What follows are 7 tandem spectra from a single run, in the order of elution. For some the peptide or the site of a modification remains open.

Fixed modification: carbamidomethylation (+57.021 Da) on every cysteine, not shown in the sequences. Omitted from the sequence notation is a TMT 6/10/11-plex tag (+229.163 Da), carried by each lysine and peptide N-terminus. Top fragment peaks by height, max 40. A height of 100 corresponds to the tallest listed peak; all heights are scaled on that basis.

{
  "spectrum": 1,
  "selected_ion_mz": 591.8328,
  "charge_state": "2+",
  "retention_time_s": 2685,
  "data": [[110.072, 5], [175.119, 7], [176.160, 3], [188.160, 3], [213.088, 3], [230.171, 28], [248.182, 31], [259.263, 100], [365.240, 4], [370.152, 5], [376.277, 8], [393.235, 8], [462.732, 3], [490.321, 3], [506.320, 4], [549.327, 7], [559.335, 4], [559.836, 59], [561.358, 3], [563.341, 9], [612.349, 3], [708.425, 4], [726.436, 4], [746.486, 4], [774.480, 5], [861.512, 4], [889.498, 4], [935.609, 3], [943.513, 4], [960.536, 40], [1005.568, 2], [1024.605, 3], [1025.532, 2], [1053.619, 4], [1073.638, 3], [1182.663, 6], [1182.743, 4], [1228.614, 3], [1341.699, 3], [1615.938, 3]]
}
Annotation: 175.119 = y(1), 393.235 = b(1), 506.320 = b(2), 563.341 = b(3), 612.349 = y(6)-CH4SO, 365.240 = a(1), 559.335 = precursor-CH4SO^2, 230.171 = intact tag, 559.836 = precursor-CH4SO^2 isotope
Top hit: YLGPISM(+15.99)R via the M+1 peak
Chance of being right: 40%
Not ruled out: none found
Measured neutral mass: 1181.651 Da (M+1 peak)

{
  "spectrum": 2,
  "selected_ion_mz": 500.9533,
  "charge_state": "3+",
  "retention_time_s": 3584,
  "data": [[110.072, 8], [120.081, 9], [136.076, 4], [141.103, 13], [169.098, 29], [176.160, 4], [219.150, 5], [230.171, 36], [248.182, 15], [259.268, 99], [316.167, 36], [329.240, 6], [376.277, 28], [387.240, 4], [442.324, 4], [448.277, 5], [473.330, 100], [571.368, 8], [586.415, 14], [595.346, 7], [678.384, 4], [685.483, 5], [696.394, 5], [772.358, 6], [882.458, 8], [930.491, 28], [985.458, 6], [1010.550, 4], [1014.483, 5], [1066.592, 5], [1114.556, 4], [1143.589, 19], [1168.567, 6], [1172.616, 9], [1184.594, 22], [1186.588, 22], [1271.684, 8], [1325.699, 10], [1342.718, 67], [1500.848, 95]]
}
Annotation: none
Top hit: unassigned
Measured neutral mass: 1499.838 Da

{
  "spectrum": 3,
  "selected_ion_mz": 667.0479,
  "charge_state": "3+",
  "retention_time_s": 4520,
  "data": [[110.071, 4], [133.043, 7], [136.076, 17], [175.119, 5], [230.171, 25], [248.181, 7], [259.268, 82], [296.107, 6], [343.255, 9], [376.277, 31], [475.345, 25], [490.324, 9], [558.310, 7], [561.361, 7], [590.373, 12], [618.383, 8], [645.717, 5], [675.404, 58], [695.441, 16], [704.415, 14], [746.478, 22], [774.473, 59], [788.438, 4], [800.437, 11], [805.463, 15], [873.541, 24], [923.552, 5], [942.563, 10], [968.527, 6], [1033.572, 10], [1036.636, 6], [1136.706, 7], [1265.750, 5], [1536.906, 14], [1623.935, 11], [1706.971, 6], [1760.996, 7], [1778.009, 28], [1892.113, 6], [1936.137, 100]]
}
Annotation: 175.119 = y(1), 695.441 = y(3), 923.552 = y(5), 1036.636 = y(6), 558.310 = b(4)-CH4SO, 800.437 = b(6)-CH4SO, 645.717 = precursor-CH4SO^3, 136.076 = immonium Y, 230.171 = intact tag
Top hit: M(+15.99)SASIEVLLDKYR
Chance of being right: 70%
Not ruled out: none found
Measured neutral mass: 1998.122 Da

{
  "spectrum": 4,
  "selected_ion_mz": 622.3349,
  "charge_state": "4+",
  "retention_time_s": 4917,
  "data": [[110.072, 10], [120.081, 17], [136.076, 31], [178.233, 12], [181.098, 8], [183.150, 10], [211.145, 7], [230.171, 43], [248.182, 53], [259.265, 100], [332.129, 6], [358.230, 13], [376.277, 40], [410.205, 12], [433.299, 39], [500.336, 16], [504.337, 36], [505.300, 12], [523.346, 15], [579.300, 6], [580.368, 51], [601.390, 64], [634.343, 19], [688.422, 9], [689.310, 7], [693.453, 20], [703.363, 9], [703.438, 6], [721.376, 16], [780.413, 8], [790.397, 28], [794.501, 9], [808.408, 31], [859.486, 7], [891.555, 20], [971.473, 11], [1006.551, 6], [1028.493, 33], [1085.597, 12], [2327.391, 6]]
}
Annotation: 376.277 = y(1), 433.299 = y(2), 504.337 = y(3), 601.390 = y(4), 688.422 = y(5), 859.486 = y(7), 1006.551 = y(8), 358.230 = b(1), 505.300 = b(2), 634.343 = b(3), 721.376 = b(4), 808.408 = b(5), 971.473 = b(6), 1028.493 = b(7), 703.363 = b(4)-H2O, 790.397 = b(5)-H2O, 780.413 = a(5), 183.150 = int(PL-CO), 211.145 = int(PL), 120.081 = immonium F, 136.076 = immonium Y, 230.171 = intact tag
Top hit: QFESSYGPLLQFGNSPAGK via the M+1 peak
Chance of being right: 99%
Not ruled out: none found
Measured neutral mass: 2485.310 Da (M+1 peak)

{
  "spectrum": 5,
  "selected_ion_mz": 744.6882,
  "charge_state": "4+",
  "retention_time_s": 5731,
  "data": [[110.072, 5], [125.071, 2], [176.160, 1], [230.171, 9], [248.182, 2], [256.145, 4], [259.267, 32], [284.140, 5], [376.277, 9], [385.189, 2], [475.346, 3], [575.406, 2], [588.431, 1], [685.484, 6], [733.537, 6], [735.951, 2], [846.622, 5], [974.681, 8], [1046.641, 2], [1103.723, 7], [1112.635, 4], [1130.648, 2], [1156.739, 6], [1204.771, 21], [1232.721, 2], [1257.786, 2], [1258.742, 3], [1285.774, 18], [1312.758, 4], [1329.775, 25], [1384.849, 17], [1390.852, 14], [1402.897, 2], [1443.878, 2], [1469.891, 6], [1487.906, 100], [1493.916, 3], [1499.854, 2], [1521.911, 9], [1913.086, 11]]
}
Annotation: 376.277 = y(1), 475.346 = y(2), 588.431 = y(3), 685.484 = y(4), 1156.739 = b(6), 1285.774 = b(7), 1384.849 = b(8), 1521.911 = b(9), 1913.086 = b(12), 1257.786 = a(7), 1493.916 = a(9), 110.072 = immonium H, 230.171 = intact tag
Top hit: KVLELDEVHIYDLYTPLVK via the M+1 peak
Chance of being right: 90%
Not ruled out: none found
Measured neutral mass: 2974.724 Da (M+1 peak)

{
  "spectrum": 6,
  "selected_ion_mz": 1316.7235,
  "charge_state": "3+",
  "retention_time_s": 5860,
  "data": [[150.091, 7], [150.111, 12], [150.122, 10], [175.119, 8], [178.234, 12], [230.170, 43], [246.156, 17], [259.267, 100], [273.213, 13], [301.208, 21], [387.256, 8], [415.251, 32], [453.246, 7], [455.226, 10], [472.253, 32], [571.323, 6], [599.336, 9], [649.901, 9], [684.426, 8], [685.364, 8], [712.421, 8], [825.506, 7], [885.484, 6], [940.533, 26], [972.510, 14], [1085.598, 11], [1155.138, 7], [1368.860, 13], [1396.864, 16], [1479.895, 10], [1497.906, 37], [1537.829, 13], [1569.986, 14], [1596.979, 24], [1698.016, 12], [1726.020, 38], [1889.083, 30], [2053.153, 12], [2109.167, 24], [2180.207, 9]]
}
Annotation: 175.119 = y(1), 246.156 = y(2), 472.253 = y(4), 571.323 = y(5), 685.364 = y(6), 885.484 = y(8), 972.510 = y(9), 1085.598 = y(10), 1537.829 = y(14), 301.208 = b(1), 415.251 = b(2), 599.336 = b(4), 712.421 = b(5), 825.506 = b(6), 940.533 = b(7), 1396.864 = b(9), 1497.906 = b(10), 1596.979 = b(11), 1726.020 = b(12), 1889.083 = b(13), 2109.167 = b(15), 2180.207 = b(16), 455.226 = y(4)-NH3, 1479.895 = b(10)-H2O, 273.213 = a(1), 387.256 = a(2), 684.426 = a(5), 1368.860 = a(9), 1698.016 = a(12), 453.246 = int(PLNQ), 230.170 = intact tag
Top hit: ANPSLLDKVTVEYYGAQTPLNQLSSINVPEAR via the M+2 peak
Chance of being right: 95%
Not ruled out: none found
Measured neutral mass: 3947.149 Da (M+2 peak)

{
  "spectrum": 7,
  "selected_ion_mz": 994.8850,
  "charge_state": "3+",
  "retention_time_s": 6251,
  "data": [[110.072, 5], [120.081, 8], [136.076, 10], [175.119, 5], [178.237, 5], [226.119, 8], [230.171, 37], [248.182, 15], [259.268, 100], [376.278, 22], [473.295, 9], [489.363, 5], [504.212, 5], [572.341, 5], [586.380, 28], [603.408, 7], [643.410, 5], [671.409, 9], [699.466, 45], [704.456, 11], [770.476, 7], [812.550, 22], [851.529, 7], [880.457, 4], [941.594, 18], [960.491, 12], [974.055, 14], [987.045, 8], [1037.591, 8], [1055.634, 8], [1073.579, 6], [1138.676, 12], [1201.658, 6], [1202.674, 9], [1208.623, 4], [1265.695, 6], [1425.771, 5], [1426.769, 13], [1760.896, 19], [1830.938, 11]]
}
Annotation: 376.278 = y(1), 489.363 = y(2), 603.408 = y(3), 704.456 = y(4), 851.529 = y(5), 1037.591 = y(7), 1425.771 = y(10), 473.295 = b(3), 586.380 = b(4), 699.466 = b(5), 812.550 = b(6), 941.594 = b(7), 1055.634 = b(8), 1202.674 = b(9), 1138.676 = b(9)-CH4SO, 226.119 = int(PQ), 504.212 = int(PQYD), 120.081 = immonium F, 136.076 = immonium Y, 230.171 = intact tag, 1426.769 = y(10) isotope
Top hit: SVGLIIENM(+15.99)QLLPQYDAFTNLK via the M+1 peak
Chance of being right: 95%
Not ruled out: none found
Measured neutral mass: 2981.633 Da (M+1 peak)

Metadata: Sampled organism(s): Bacillus subtilis PY79. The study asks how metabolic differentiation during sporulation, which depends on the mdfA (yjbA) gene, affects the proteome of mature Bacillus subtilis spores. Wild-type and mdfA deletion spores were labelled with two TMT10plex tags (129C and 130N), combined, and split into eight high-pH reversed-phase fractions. The sample: strain: PY79; material: mature spores; extract: high pH reversed-phase peptide fraction; fraction: 6. The protease used was trypsin. Source instrument: Orbitrap Fusion.